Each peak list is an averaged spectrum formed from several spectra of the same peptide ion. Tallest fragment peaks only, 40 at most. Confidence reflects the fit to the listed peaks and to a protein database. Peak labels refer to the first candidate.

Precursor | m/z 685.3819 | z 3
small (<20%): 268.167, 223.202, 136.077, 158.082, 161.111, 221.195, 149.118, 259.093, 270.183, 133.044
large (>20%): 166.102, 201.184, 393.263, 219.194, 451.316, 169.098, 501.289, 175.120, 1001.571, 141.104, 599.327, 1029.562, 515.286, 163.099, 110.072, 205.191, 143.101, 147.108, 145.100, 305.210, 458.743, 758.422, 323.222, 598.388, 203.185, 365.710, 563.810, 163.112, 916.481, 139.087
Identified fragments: y1 at 451.316, y2 at 598.388, y3 at 758.422, b4++ at 365.710, b6 at 916.481, b6++ at 458.743, b7 at 1029.562, b7++ at 515.286, b8++ at 563.810, b9++ at 599.327, a7 at 1001.571, int(GIP) at 268.167, imm. C(cam) at 133.044, cleaved tag at 305.210
Sequence: (itraq8)-GRPDEGIPAVC(cam)FK(itraq8)
Probability: 99%
Close rivals: none found
Chemical formula: C77[13C]14H148N24[15N]2O25S; Calculated monoisotopic mass: 2053.1240 Da; Explained intensity: 32%; Stretches of unproven order: G1-D4, E5-G6

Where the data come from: Organism(s): Escherichia coli. Fragmentation: HCD.